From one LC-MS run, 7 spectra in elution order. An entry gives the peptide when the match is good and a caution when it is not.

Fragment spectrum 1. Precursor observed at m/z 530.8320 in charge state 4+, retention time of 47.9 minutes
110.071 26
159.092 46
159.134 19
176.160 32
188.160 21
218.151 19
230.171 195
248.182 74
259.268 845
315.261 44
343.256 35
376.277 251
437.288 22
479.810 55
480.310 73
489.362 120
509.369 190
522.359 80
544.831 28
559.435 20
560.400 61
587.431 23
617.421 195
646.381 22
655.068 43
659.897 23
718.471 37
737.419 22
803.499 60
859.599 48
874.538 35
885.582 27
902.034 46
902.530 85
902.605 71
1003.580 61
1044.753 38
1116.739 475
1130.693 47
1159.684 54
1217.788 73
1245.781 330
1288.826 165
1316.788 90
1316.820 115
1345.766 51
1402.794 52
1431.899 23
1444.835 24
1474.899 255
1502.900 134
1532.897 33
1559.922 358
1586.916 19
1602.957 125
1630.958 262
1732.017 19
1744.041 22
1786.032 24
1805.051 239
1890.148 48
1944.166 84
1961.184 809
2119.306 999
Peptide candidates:
1. [+229.1629]-K[+229.1629]GK[+229.1629]DEAWGAIK[+229.1629] at M+1, secure, 99%
Formula: C86[13C]16H167N19[15N]4O24; Source protein: Probable GTP-binding protein EngB (engB, P38424); Position in protein: 180-190; Neutral mass: 2119.299 Da (M+1 peak)
Identified fragments: imm W at 159.092 | cleaved tag at 230.171 | y_1 at 376.277 | y_2 at 489.362 | a_1 at 559.435 | y_3 at 560.400 | b_1 at 587.431 | y_4 at 617.421 | y_5 at 803.499 | y_6 at 874.538 | y_7 at 1003.580 | b_4 at 1116.739 | a_5 at 1217.788 | b_5 at 1245.781 | a_6 at 1288.826 | b_6 at 1316.820 | a_7 at 1474.899 | b_7 at 1502.900 | y_10 at 1532.897 | b_8 at 1559.922 | a_9 at 1602.957 | b_9 at 1630.958 | b_10 at 1744.041 | precursor at 2119.306

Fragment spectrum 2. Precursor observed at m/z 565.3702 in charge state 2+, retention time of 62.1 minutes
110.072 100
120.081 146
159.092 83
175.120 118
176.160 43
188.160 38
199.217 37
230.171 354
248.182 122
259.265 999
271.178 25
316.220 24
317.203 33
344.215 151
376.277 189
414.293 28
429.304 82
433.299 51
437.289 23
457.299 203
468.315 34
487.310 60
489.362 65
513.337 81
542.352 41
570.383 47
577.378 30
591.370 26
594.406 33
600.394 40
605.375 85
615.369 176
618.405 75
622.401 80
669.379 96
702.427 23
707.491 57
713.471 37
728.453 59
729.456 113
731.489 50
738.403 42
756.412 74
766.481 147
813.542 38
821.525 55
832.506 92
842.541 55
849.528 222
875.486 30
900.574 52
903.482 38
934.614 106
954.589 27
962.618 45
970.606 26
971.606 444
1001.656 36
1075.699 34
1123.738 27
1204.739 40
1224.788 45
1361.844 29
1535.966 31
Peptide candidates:
1. [+229.1629]-SVAQIILR at M+1, favoured, 75%
Neutral mass: 1128.726 Da (M+1 peak)
Identified fragments: y_1 at 175.120 | cleaved tag at 230.171 | y_2-NH3 at 271.178 | b_1 at 317.203 | b_3 at 487.310 | b_4 at 615.369 | y_6 at 713.471 | b_5 at 728.453 | b_5 13C at 729.456

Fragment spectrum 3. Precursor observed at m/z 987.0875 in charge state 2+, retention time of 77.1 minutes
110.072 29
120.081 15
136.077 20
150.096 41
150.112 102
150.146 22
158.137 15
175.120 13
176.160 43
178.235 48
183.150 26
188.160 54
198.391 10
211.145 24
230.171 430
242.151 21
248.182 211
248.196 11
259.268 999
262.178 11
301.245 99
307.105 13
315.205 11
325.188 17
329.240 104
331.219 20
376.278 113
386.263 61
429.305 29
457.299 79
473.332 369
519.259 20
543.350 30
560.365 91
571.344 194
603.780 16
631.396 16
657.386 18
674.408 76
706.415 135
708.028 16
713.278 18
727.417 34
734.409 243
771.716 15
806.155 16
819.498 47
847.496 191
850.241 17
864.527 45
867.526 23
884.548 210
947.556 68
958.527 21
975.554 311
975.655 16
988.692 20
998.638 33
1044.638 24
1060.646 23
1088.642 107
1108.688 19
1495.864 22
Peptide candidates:
1. [+229.1629]-VGANYLQLPINSPK[+229.1629] at M+1, secure, 99%
Formula: C85[13C]8H152N20[15N]2O24; Source protein: Catalase X (katX, P94377); Position in protein: 379-392; Neutral mass: 1972.160 Da (M+1 peak)
Identified fragments: imm Y at 136.077 | LP-CO internal at 183.150 | LP internal at 211.145 | cleaved tag at 230.171 | LQ internal at 242.151 | a_1 at 301.245 | PIN internal at 325.188 | b_1 at 329.240 | y_1 at 376.278 | b_2 at 386.263 | a_3 at 429.305 | b_3 at 457.299 | y_2 at 473.332 | NYLQ internal at 519.259 | a_4 at 543.350 | y_3 at 560.365 | b_4 at 571.344 | y_4-NH3 at 657.386 | y_4 at 674.408 | a_5 at 706.415 | b_5 at 734.409 | a_6 at 819.498 | b_6 at 847.496 | y_6-NH3 at 867.526 | y_6 at 884.548 | a_7 at 947.556 | b_7-NH3 at 958.527 | b_7 at 975.554 | a_8 at 1060.646 | b_8 at 1088.642

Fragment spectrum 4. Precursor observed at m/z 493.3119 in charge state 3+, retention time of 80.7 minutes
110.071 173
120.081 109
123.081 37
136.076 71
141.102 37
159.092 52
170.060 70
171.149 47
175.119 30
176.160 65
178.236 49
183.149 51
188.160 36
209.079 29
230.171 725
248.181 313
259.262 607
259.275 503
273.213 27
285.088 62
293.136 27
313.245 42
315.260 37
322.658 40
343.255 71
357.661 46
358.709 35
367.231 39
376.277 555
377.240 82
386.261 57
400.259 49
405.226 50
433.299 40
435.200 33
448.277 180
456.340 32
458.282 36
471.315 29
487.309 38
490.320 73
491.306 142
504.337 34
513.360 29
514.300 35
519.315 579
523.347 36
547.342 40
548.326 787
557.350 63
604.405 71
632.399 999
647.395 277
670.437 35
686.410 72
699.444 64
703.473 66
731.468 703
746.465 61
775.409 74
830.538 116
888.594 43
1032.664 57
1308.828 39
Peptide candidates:
1. [+229.1629]-FAALVVVGDK[+229.1629] at M+1, secure, 99%
Formula: C64[13C]8H119N13[15N]2O17; Source protein: Small ribosomal subunit protein uS5 (rpsE, P21467); Position in protein: 33-42; Neutral mass: 1476.914 Da (M+1 peak)
Identified fragments: imm F at 120.081 | cleaved tag at 230.171 | y_1 at 376.277 | b_1 at 377.240 | b_2 at 448.277 | precursor-NH3³⁺ at 487.309 | y_2 at 491.306 | b_3 at 519.315 | y_3 at 548.326 | a_4 at 604.405 | b_4 at 632.399 | y_4 at 647.395 | a_5 at 703.473 | b_5 at 731.468 | y_5 at 746.465 | b_6 at 830.538

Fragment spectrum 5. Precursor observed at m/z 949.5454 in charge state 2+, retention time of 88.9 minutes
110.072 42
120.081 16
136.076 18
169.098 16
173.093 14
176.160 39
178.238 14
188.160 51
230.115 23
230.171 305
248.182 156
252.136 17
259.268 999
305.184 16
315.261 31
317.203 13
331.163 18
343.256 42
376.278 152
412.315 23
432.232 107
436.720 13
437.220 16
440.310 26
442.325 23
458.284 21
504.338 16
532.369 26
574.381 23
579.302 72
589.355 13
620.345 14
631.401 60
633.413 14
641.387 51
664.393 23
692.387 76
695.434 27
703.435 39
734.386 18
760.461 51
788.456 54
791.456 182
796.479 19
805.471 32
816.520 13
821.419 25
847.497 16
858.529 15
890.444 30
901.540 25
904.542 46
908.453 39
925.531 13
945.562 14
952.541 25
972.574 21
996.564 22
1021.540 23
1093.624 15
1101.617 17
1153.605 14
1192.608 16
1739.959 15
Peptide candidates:
1. [+229.1629]-SDFIIFSGGLGPTK[+229.1629] at M+1, secure, 99%
Formula: C83[13C]8H143N17[15N]2O24; Source protein: Putative competence-damage inducible protein (cinA, P46323); Position in protein: 64-77; Neutral mass: 1897.076 Da (M+1 peak)
Identified fragments: imm F at 120.081 | cleaved tag at 230.171 | b_1 at 317.203 | y_1 at 376.278 | b_2 at 432.232 | y_3 at 574.381 | b_3 at 579.302 | y_4 at 631.401 | a_4 at 664.393 | b_4 at 692.387 | b_5 at 805.471 | y_7 at 858.529 | y_8 at 945.562 | b_6 at 952.541

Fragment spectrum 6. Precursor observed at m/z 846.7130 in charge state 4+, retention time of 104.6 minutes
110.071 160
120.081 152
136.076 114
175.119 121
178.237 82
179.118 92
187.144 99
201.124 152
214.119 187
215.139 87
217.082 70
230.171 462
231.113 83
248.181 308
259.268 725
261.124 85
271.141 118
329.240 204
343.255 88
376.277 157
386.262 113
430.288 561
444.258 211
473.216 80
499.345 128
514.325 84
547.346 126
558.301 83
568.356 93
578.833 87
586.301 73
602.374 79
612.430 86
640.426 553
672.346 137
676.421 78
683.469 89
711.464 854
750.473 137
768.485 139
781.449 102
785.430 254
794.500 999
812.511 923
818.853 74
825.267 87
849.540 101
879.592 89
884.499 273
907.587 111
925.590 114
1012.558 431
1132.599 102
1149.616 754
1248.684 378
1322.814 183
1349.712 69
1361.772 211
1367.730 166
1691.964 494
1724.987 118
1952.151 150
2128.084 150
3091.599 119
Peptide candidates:
1. [+229.1629]-VTPLATITN[+0.9840]LTSGGFSTEIVHQVLNNPTAR at M+2, uncertain, 60%
2. [+229.1629]-VTPLATITNLTSGGFSTEIVHQVLNNPTAR at M+3, outside chance, 30%
Source protein: Putative sporulation-specific glycosylase YdhD (ydhD, O05495); Position in protein: 159-188; Neutral mass: 3382.823 Da (M+2 peak)
Identified fragments (first sequence): imm H at 110.071 | imm F at 120.081 | y_1 at 175.119 | TI-CO internal at 187.144 | y_4-NH3²⁺ at 214.119 | TI internal at 215.139 | TN[+0.9840] internal at 217.082 | cleaved tag at 230.171 | y_5-NH3²⁺ at 271.141 | b_1 at 329.240 | b_2 at 430.288 | y_4 at 444.258 | a_3 at 499.345 | y_5 at 558.301 | a_4 at 612.430 | b_4 at 640.426 | y_6 at 672.346 | a_5 at 683.469 | b_5 at 711.464 | y_7 at 785.430 | b_6-H2O at 794.500 | b_6 at 812.511 | y_8 at 884.499 | b_7-H2O at 907.587 | b_7 at 925.590 | y_9 at 1012.558 | y_10-NH3 at 1132.599 | y_10 at 1149.616 | y_11 at 1248.684 | y_12 at 1361.772 | y_20 at 2128.084

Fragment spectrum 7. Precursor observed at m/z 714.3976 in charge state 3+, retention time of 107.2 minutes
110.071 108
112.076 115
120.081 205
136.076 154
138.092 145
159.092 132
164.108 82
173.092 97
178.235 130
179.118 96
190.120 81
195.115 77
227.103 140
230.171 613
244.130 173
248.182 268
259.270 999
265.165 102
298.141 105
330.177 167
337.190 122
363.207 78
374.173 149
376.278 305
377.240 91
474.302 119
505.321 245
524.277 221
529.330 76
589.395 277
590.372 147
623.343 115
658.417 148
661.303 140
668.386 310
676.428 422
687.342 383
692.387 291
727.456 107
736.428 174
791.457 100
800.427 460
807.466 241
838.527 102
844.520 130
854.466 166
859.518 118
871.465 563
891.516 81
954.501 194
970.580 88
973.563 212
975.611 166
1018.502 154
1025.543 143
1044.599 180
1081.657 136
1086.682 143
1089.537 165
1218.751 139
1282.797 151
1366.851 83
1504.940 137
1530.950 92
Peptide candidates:
1. [+229.1629]-FLVSPAEALEWYEK[+229.1629] at M+1, secure, 99%
Formula: C97[13C]8H156N18[15N]2O27; Source protein: Uncharacterized protein YxbC (yxbC, P46327); Position in protein: 81-94; Neutral mass: 2140.171 Da (M+1 peak)
Identified fragments: imm F at 120.081 | imm Y at 136.076 | imm W at 159.092 | cleaved tag at 230.171 | PAE internal at 298.141 | y_1 at 376.278 | b_1 at 377.240 | y_2 at 505.321 | b_3 at 589.395 | b_4-H2O at 658.417 | y_3 at 668.386 | b_4 at 676.428 | b_6 at 844.520 | y_4 at 854.466 | b_7 at 973.563 | b_8 at 1044.599

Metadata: The sample comes from Bacillus subtilis PY79. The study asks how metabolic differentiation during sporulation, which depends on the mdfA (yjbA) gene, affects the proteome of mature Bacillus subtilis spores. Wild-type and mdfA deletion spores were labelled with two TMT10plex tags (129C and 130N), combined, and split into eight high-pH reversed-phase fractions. Sample details: strain: PY79; material: mature spores; extract: high pH reversed-phase peptide fraction; fraction: 7. The protein sample was treated with trypsin for digestion. The peptides were measured on Orbitrap Fusion.